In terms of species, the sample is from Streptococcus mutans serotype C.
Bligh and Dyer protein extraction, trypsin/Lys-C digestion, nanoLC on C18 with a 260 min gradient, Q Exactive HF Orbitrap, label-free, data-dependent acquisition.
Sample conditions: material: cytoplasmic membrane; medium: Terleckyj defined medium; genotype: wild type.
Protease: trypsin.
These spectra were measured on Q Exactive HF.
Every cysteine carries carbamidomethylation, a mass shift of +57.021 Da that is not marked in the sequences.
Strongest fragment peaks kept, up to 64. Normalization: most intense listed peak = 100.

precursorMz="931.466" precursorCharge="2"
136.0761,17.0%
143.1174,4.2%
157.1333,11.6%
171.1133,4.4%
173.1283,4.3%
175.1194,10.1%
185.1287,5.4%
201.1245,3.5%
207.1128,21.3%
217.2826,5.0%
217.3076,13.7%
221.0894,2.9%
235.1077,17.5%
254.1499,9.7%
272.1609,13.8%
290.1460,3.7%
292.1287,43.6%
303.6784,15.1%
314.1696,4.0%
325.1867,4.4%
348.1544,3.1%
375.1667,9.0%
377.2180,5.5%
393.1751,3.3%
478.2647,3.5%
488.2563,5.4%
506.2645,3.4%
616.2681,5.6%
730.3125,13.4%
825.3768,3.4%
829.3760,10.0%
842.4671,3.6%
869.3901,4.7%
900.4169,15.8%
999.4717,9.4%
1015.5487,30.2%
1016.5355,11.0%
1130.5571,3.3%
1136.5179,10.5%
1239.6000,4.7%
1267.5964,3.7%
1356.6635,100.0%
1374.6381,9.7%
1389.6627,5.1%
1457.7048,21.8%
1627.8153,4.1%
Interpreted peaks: 1015.55 y9, 1130.56 y10 +D, 1356.66 y12 +PE, 1457.70 y13 +T, 1627.82 y15 +GL, 235.11 b2 +AY, 292.13 b3 +G, 506.26 b5 +LT, 1374.64 b12, 272.16 y3-18, 488.26 b5-18, 829.38 b8-18, 207.11 a2, 478.26 a5, 143.12 int(GL-28), 171.11 int(GL), 173.13 int(SI-28), 201.12 int(SI), 136.08 Y immonium
Sequences that fit:
1. AYGLTPEDIREEPTSIA (90%)
Modifications: none
Elemental formula: C81H128N20O30
Explained intensity: 62%
Cleavages seen: 7 of 16
Species: Streptococcus mutans
Observed mass: 1860.917 Da
Stretches of unproven order: A1-Y2, P6-E7, I9-E12, P13-A17
Likely co-fragmented peptide: ALEVATTRPETMFGDTAVAVNPNDDR [z=3] - 175.12 y1, 185.13 b2, 290.15 y2, 314.17 b3, 616.27 y5, 730.31 y6, 842.47 b8, 900.42 y8